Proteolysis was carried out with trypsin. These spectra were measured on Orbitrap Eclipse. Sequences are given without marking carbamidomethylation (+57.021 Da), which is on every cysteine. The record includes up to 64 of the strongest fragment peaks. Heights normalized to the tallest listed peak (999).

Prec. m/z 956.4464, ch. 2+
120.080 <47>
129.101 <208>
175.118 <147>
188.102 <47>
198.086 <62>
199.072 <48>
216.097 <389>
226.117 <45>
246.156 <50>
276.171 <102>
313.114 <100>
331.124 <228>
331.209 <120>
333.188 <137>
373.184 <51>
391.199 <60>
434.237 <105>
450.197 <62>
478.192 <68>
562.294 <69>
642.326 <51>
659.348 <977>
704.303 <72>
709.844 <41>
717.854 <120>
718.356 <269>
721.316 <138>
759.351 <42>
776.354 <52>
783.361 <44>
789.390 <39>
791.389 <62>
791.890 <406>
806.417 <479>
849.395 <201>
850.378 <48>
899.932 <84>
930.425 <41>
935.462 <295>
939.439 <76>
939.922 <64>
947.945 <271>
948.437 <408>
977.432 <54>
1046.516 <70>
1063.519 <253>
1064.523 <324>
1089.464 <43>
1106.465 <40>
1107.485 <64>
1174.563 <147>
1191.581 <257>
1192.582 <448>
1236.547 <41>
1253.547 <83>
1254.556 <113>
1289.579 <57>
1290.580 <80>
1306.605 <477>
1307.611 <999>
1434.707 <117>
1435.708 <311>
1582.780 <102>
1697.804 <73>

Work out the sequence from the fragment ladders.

Precursor neutral mass is 1910.878 Da (m/z 956.4464, charge state 2+).

The y series goes from the C-terminus, and its starting value is water plus a proton (19.018):
y1 175.118: +156.100 = R
y2 246.156: +71.038 = A
y3 333.188: +87.032 = S
y4 434.237: +101.049 = T
y5 562.294: +128.057 = Q
y6 659.348: +97.054 = P
y7 806.417: +147.069 = F
y8 935.462: +129.045 = E
y9 1063.519: +128.057 = Q
y10 1191.581: +128.062 = Q
y11 1306.605: +115.024 = D
y12 1434.707: +128.102 = K
MH+ minus the last y ion: 477.18 = a gap (residues unknown)

b series (read from the N-terminus; start 1.007, a proton):
b2 216.097: +215.090 = a gap, perhaps N + T, or Q + S
b3 331.124: +115.027 = D
b4 478.192: +147.068 = F
b6 721.316: +243.124 = a gap, perhaps D + K, or R + S
b8 977.432: +256.116 = a gap consistent with Q + Q
b9 1106.465: +129.033 = E
b10 1253.547: +147.082 = F

Result: [215.090 Da]DFKDQQEFPQTSAR, incomplete where a mass is shown.

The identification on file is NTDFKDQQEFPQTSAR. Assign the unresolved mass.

215.090: NT, 215.091 by calculation
Whole peptide: calculated 1910.876 Da, measured 1910.878.

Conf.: 0.99
Fragment ions:
m/z 175.12: y1 +R
m/z 246.16: y2 +A
m/z 333.19: y3 +S
m/z 434.24: y4 +T
m/z 562.29: y5 +Q
m/z 659.35: y6 +P
m/z 806.42: y7 +F
m/z 935.46: y8 +E
m/z 1063.52: y9 +Q
m/z 1191.58: y10 +Q
m/z 1306.61: y11 +D
m/z 1434.71: y12 +K
m/z 717.85: y12(2+)
m/z 791.39: y13(2+) +F
m/z 216.10: b2 +NT
m/z 331.12: b3 +D
m/z 478.19: b4 +F
m/z 721.32: b6 +KD
m/z 977.43: b8 +QQ
m/z 1106.47: b9 +E
m/z 1253.55: b10 +F
m/z 642.33: y6-17
m/z 789.39: y7-17
m/z 1174.56: y10-17
m/z 1289.58: y11-17
m/z 198.09: b2-18
m/z 199.07: b2-17
m/z 313.11: b3-18
m/z 1089.46: b9-17
m/z 188.10: a2
m/z 450.20: a4
m/z 947.95: precursor-17(2+)
m/z 226.12: int(PQ)
m/z 276.17: int(FK)
m/z 391.20: int(DFK)
m/z 120.08: imm F
m/z 1064.52: y9+i
m/z 1254.56: b10+i
m/z 1290.58: y11-17+i